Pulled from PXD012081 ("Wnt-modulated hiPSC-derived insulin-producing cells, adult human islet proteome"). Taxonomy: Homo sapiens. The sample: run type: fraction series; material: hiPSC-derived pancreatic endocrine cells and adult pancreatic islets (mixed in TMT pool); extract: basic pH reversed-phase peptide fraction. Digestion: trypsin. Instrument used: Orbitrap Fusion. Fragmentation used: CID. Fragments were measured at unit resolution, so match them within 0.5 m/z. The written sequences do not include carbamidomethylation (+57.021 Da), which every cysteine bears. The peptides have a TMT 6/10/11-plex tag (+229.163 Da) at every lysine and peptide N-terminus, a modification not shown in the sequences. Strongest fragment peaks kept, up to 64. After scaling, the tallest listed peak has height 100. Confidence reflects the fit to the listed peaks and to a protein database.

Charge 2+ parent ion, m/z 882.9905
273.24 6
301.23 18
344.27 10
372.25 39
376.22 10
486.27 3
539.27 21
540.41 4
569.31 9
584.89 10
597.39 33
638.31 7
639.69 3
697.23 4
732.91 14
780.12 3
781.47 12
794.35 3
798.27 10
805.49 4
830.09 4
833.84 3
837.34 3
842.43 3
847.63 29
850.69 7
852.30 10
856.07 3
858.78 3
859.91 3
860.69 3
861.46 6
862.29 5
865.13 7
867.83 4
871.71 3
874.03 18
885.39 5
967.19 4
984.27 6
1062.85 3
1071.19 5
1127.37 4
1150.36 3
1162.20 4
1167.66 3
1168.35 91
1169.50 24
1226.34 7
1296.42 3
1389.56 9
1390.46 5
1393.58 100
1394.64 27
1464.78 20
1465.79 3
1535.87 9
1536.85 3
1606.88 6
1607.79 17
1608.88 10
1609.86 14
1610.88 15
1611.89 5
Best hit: AAPQPSVSCVYK
Reliability: 99%
Monoisotopic mass: 1763.9646 Da
Explained intensity: 69%
Bond coverage: 9 of 11
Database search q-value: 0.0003
Protein: Vitamin K-dependent gamma-carboxylase (GGCX, P38435)
Position in protein: 335-346
Measured neutral mass: 1763.966 Da
Residues the ladder does not order: P3-Q4, P5-S6
Assigned peaks:
- y1, 376.22
- y2, 539.27
- y3, 638.31
- y4, 798.27
- y5, 885.39
- y8, 1168.35
- y8(2+), 584.89
- y10, 1393.58
- y10(2+), 697.23
- y11, 1464.78
- y11(2+), 732.91
- b1, 301.23
- b2, 372.25
- b4, 597.39
- b6, 781.47
- b9, 1127.37
- b11, 1389.56
- a1, 273.24
- a2, 344.27
- a4, 569.31
- precursor-18(2+), 874.03
- y2 13C, 540.41
- y8 13C, 1169.50
- b11 13C, 1390.46
- y10 13C, 1394.64
- y11 13C, 1465.79